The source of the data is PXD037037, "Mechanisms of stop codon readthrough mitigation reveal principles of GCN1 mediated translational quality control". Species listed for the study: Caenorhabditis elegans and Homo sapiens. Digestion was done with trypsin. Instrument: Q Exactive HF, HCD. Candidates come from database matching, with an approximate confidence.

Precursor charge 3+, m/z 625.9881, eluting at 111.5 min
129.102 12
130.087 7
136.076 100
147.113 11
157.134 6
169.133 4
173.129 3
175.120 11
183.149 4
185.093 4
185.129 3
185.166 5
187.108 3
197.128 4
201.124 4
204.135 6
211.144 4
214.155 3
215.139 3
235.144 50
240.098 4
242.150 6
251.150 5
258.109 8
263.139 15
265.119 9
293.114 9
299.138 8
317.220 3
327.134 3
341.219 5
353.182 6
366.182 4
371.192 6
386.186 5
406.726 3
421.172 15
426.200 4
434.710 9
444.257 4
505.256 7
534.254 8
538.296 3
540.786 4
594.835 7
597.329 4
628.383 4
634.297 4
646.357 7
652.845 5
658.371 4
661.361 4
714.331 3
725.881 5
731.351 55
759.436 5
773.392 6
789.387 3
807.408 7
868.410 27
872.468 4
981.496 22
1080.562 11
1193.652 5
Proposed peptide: VYYEQLVLHPEAQMR, confident, 99%
Mods: none | Monoisotopic mass: 1874.9349 Da | Precursor mass error: +4.0 ppm | Backbone bonds with an ion: 11 of 14 | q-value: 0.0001 | Observed mass: 1874.942 Da | Residues the ladder does not order: V1-Y2, A12-M14
Interpreted peaks: 136.076 (imm Y), 175.120 (y1), 214.155 (QL-CO internal), 235.144 (a2), 240.098 (EQ-H2O internal), 242.150 (QL internal), 251.150 (LH internal), 258.109 (EQ internal), 263.139 (b2), 265.119 (YE-CO internal), 293.114 (YE internal), 299.138 (YY-CO internal), 327.134 (YY internal), 341.219 (QLV internal), 353.182 (EQL-H2O internal), 366.182 (y6²⁺), 371.192 (EQL internal), 421.172 (YEQ internal), 426.200 (b3), 434.710 (y7²⁺), 505.256 (y4), 534.254 (YEQL internal), 540.786 (y9²⁺), 597.329 (y10²⁺), 634.297 (y5), 652.845 (y11-NH3²⁺), 661.361 (y11²⁺), 714.331 (y6-NH3), 725.881 (y12²⁺), 731.351 (y6), 807.408 (y13²⁺), 868.410 (y7), 981.496 (y8), 1080.562 (y9), 1193.652 (y10)